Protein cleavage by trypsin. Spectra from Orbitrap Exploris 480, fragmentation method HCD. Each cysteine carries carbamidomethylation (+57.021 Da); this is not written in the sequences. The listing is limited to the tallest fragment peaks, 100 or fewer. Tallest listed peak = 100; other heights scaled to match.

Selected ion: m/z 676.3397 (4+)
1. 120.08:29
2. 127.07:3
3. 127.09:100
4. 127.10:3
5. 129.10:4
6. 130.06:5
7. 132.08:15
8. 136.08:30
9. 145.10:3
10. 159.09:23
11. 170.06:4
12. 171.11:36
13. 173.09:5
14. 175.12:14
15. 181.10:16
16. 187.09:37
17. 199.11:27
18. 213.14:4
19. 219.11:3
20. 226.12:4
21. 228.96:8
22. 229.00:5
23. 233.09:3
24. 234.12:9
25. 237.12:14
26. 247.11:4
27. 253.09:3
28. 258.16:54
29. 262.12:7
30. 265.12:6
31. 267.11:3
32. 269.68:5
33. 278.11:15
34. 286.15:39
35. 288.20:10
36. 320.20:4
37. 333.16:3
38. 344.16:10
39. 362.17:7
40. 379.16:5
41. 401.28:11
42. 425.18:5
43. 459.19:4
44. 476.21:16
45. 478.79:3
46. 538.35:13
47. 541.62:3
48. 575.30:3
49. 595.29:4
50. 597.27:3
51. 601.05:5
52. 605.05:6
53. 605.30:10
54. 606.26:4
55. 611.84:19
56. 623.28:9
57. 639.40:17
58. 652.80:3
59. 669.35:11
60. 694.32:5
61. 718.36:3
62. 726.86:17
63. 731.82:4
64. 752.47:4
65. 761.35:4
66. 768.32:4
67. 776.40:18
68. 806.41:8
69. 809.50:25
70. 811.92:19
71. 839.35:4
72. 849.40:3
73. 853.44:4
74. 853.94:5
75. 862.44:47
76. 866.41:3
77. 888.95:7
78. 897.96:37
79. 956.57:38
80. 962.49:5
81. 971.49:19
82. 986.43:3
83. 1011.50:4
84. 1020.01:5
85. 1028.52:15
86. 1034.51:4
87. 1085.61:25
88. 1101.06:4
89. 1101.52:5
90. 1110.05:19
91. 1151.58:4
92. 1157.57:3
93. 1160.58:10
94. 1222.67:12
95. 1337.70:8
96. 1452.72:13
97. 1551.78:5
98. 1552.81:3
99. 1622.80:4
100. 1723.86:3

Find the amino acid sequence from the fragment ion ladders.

Precursor record: m/z 676.3397 | charge 4+ | neutral mass 2701.330 Da.

y ladder as read from the C-terminus, with water plus a proton (19.018) as the base:
y1 175.12: +156.10 = R
y2 288.20: +113.08 = L/I
y3 401.28: +113.08 = L/I
y4 538.35: +137.07 = H
y5 639.40: +101.05 = T
y6 752.47: +113.07 = L/I
y7 809.50: +57.03 = G
y8 956.57: +147.07 = F
y9 1085.61: +129.04 = E
y10 1222.67: +137.06 = H
y11 1337.70: +115.03 = D
y12 1452.72: +115.02 = D
y13 1551.78: +99.06 = V
y14 1622.80: +71.02 = A
y15 1723.86: +101.06 = T
The gap from the last y ion to the whole peptide (MH+) is 978.48, which corresponds to an open gap

b ladder, starting at 1.007 for a proton, read from the N-terminus:
b2 286.15: +285.14 = possibly E + R, or V + W
b 761.35: +475.20 = an open gap

b 761.35 plus y 1723.86 differs from the neutral mass plus two protons by 218.13 = an open gap

From these steps alone: {285.14}{475.20}{218.13}TAVDDHEFGLTHLLR. L is written for L/I.

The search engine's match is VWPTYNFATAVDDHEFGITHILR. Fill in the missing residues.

Gap 285.14 -> VW (285.148)
Gap 475.20 -> PTYN (475.207)
Gap 218.13 -> FA (218.106)
Whole peptide: calculated 2701.329 Da, measured 2701.330.

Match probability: 0.99
Interpreted peaks: 120.08 = F immonium; 136.08 = Y immonium; 145.10 = internal-AT-CO; 159.09 = W immonium; 171.11 = internal-AV; 173.09 = internal-AT; 175.12 = y1; 181.10 = internal-PT-H2O; 199.11 = internal-PT; 219.11 = internal-FA; 234.12 = internal-NF-CO; 237.12 = internal-TY-CO; 247.11 = internal-TY-H2O; 253.09 = internal-DH; 258.16 = a2; 262.12 = internal-NF; 265.12 = internal-TY; 269.68 = y4++; 278.11 = internal-YN; 286.15 = b2; 288.20 = y2; 320.20 = y5++; 333.16 = internal-NFA; 344.16 = internal-PTY-H2O; 362.17 = internal-PTY; 379.16 = internal-TYN; 401.28 = y3; 425.18 = internal-YNF; 476.21 = internal-PTYN; 478.79 = y8++; 538.35 = y4; 541.62 = y14+++; 575.30 = y15+++; 605.05 = y21++++; 605.30 = y21++++ isotope; 611.84 = y10++; 623.28 = internal-PTYNF; 639.40 = y5; 669.35 = y11++; 694.32 = internal-PTYNFA; 718.36 = y12-NH3++; 726.86 = y12++; 752.47 = y6; 761.35 = b6; 776.40 = y13++; 806.41 = y21+++; 809.50 = y7; 811.92 = y14++; 853.44 = y15-H2O++; 853.94 = y15-NH3++; 862.44 = y15++; 888.95 = y16-H2O++; 897.96 = y16++; 956.57 = y8; 962.49 = y17-H2O++; 971.49 = y17++; 1020.01 = y18-NH3++; 1028.52 = y18++; 1085.61 = y9; 1101.52 = y19-NH3++; 1110.05 = y19++; 1151.58 = y20-H2O++; 1160.58 = y20++; 1222.67 = y10; 1337.70 = y11; 1452.72 = y12; 1551.78 = y13; 1622.80 = y14; 1723.86 = y15